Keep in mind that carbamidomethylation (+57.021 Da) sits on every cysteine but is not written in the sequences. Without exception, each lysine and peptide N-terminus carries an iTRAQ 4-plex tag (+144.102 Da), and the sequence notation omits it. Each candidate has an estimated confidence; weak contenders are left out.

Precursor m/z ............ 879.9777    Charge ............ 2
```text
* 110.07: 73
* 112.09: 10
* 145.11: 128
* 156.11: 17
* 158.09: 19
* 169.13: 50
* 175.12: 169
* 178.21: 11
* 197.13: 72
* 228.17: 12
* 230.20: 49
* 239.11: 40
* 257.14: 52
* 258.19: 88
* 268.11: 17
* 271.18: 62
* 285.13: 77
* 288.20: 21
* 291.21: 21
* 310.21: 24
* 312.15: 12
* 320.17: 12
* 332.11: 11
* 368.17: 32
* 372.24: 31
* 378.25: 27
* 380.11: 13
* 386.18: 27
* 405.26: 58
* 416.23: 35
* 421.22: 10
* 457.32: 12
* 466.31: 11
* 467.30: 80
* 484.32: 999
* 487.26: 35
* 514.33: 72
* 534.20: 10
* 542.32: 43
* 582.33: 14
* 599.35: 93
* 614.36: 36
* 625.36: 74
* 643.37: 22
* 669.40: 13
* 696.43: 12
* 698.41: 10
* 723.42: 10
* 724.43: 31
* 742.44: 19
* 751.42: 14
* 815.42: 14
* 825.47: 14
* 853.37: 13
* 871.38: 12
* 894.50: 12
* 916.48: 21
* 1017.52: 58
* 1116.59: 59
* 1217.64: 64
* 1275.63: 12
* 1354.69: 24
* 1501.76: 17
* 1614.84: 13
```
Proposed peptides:
1. IFHTVTTTDDPVIR	0.99
PTMs: only the fixed ones; Chemical formula: C76[13C]3H127N20[15N]O24; Calculated mass: 1757.9434 Da; Precursor error: -1.4 ppm; Explained intensity: 87%; Bonds covered: 11 of 13; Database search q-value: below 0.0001; From protein: Eukaryotic translation initiation factor 3 subunit D (Eif3d, O70194); Protein positions: 223-236; Precursor neutral mass: 1757.941 Da; Order not fixed by the main ion series: T8-D9, P11-V12
Ion assignments: immonium H at 110.07 | immonium R-NH3 at 112.09 | whole tag at 145.11 | y1-NH3 at 158.09 | internal PV-CO at 169.13 | y1 at 175.12 | internal PV at 197.13 | a1 at 230.20 | internal HT at 239.11 | internal FH-CO at 257.14 | b1 at 258.19 | y2-NH3 at 271.18 | internal FH at 285.13 | y2 at 288.20 | internal PVI at 310.21 | internal DPV at 312.15 | internal TDD at 332.11 | internal FHT-H2O at 368.17 | internal FHT at 386.18 | b2 at 405.26 | y4-H2O at 466.31 | y4-NH3 at 467.30 | y4 at 484.32 | a3 at 514.33 | b3 at 542.32 | y5-NH3 at 582.33 | y5 at 599.35 | b4-H2O at 625.36 | b4 at 643.37 | b5-H2O at 724.43 | b5 at 742.44 | y7 at 815.42 | b6-H2O at 825.47 | y8 at 916.48 | y9 at 1017.52 | y10 at 1116.59 | y11 at 1217.64 | b10 at 1275.63 | y12 at 1354.69 | y13 at 1501.76

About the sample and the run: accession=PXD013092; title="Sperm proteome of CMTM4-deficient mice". Source species: Mus musculus. Experimental condition: material: sperm; itraq mix: Cmtm4 knockout and wild type. The enzyme used for digestion was trypsin. Instrument = Q Exactive.